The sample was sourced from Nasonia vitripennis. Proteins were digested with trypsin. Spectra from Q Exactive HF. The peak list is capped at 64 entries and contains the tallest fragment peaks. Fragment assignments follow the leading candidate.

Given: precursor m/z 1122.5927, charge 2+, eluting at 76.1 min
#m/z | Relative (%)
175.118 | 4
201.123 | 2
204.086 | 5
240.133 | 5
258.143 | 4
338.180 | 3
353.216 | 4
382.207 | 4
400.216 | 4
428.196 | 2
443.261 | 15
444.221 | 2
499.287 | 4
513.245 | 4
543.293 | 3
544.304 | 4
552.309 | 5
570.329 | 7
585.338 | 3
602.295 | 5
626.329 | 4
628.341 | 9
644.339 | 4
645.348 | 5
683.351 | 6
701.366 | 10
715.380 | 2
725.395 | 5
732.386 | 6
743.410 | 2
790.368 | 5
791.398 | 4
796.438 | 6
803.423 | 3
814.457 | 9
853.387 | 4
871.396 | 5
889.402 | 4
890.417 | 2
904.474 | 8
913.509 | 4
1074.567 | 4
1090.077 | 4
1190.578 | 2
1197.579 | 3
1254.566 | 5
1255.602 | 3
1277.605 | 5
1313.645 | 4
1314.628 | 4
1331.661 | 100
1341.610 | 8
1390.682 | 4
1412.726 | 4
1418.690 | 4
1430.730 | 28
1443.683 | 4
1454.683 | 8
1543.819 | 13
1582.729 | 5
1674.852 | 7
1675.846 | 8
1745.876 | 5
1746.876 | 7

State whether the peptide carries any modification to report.
Yes, the following: carbamidomethylation on C11.

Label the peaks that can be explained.
443.261: y4
544.304: y5 +T
645.348: y6 +T
732.386: y7 +S
803.423: y8 +A
904.474: y9 +T
1074.567: y11 +GI
1331.661: y13 +PC[+57.0215]
1430.730: y14 +V
1543.819: y15 +I
1674.852: y16 +M
1745.876: y17 +A
258.143: b3 +VAS
499.287: b5 +IQ
570.329: b6 +A
701.366: b7 +M
814.457: b8 +I
913.509: b9 +V
628.341: y6-17
1313.645: y13-18
1314.628: y13-17
1412.726: y14-18
240.133: b3-18
353.216: b4-18
552.309: b6-18
683.351: b7-18
796.438: b8-18
201.123: internal SI
400.216: internal ASIQ
428.196: internal PC[+57.0215]GI
1675.846: y16 isotope
1746.876: y17 isotope

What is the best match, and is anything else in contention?
1) VASIQAMIVPC[+57.0215]GITASTTPAQK, probability 99%

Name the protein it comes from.
Bifunctional glutamate/proline--tRNA ligase (A0A7M7QFY7), residues 1486 to 1507.

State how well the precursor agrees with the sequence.
Expected m/z 1122.5900; deviation +2.4 ppm.

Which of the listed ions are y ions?
y4, y5, y6, y7, y8, y9, y11, y13, y14, y15, y16 and y17.

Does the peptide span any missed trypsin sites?
Missed cleavages: none.